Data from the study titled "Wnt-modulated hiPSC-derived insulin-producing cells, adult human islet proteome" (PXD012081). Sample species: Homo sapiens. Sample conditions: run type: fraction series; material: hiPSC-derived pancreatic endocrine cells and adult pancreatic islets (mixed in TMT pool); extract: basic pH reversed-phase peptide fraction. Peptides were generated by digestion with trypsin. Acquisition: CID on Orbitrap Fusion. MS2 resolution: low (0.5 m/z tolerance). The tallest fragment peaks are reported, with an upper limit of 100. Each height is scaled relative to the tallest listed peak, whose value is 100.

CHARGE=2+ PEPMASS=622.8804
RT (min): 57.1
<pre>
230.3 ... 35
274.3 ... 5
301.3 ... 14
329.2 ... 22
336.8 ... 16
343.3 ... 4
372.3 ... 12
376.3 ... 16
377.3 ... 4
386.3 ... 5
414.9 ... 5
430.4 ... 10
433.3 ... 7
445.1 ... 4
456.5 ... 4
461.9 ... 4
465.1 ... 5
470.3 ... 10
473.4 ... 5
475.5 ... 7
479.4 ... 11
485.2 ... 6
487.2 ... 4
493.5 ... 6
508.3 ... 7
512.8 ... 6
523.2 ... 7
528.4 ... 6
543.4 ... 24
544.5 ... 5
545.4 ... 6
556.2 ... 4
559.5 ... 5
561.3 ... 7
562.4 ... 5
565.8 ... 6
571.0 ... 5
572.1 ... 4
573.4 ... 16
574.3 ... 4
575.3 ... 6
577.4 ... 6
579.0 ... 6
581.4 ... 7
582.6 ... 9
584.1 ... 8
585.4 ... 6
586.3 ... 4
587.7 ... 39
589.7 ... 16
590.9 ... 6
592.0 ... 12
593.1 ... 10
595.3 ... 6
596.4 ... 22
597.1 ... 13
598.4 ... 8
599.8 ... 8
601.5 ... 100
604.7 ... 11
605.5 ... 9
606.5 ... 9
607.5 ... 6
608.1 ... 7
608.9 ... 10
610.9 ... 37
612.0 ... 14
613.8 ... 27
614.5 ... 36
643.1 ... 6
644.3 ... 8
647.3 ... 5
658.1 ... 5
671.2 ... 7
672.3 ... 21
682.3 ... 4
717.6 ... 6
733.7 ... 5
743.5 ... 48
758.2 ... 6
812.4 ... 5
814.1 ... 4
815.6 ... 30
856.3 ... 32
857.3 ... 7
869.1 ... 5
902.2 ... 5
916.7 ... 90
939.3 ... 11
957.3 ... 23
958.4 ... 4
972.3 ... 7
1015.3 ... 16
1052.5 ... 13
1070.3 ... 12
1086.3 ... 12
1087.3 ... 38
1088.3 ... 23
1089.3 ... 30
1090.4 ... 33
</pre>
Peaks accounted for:
* 301.3 = a1
* 329.2 = b1
* 372.3 = y3-NH3
* 430.4 = b2
* 487.2 = b3
* 573.4 = y5 or a4
* 601.5 = b4
* 613.8 = p-H2O 2+
* 644.3 = y6
* 672.3 = b5
* 743.5 = b6
* 815.6 = y8
* 856.3 = b7
* 857.3 = b7 M+1
* 916.7 = y9
Interpretation: [TMT6plex]-VTGNAALTLR (99%)
Modified residues: a TMT 6/10/11-plex tag on the N-terminus
Formula: C51[13C]4H98N15[15N]O16
Calculated mass: 1243.7451 Da
Precursor error: +0.9 ppm
Intensity explained: 33%
Backbone bonds with an ion: 7 of 9
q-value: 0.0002
Organism: Homo sapiens
Neutral mass: 1243.746 Da
Order not shown by the fragments: T8-R10